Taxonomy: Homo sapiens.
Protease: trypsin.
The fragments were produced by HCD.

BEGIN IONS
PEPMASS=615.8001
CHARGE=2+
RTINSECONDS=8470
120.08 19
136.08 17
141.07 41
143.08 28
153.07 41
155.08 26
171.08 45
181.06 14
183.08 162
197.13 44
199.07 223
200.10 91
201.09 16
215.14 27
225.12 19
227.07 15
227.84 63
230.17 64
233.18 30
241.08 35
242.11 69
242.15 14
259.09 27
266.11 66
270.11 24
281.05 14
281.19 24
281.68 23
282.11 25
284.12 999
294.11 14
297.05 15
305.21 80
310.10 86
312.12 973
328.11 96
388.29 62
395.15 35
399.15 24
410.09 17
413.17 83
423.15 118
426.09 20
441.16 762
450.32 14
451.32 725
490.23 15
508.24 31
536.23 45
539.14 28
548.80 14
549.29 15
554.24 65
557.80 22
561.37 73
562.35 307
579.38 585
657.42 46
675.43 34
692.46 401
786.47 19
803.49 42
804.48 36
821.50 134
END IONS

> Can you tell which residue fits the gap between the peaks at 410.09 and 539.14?
The separation is 129.05, consistent with glutamate (E) at residue mass 129.04.

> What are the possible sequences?
[+42.0106]-AS[+79.9663]EELQK[+304.2071] (99%)

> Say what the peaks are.
b2-H3PO4 183.08
int(EE-H2O) 241.08
int(LQ) 242.15
int(EE) 259.09
b2 281.05
int(S[+79.9663]E) 297.05
cleaved tag 305.21
b3-H3PO4 312.12
b3 410.09
int(S[+79.9663]EE) 426.09
b4-H3PO4 441.16
y1 451.32
b4 539.14
b5-H3PO4 554.24
y2-H2O 561.37
y2-NH3 562.35
y2 579.38
y3-NH3 675.43
y3 692.46
y4-H2O 803.49
y4-NH3 804.48
y4 821.50

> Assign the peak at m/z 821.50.
Assignment for m/z 821.50: y4, i.e. the last 4 residues (ELQK), charge 1+.